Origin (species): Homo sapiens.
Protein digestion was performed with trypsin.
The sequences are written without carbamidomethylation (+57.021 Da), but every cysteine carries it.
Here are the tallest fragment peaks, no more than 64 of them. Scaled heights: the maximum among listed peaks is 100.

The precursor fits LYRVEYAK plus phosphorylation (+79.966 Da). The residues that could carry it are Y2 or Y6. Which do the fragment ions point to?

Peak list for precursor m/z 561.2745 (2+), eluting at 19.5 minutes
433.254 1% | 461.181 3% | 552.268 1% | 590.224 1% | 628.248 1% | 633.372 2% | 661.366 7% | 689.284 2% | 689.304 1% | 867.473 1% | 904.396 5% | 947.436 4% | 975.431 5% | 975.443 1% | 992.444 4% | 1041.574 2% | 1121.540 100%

Fits Y6, not Y2: y3 at 461.181, b5 at 661.366 and y5 at 689.284. The modification is placed on Y6, which gives LYRVEY[+79.9663]AK.

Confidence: 0.99
Matched peaks: [(1121.54, "prec"), (661.37, "b5"), (904.40, "b6"), (975.43, "b7"), (947.44, "a7"), (461.18, "y3"), (633.37, "a5"), (689.28, "y5"), (433.25, "b3"), (552.27, "prec-H2O^2"), (590.22, "y4")]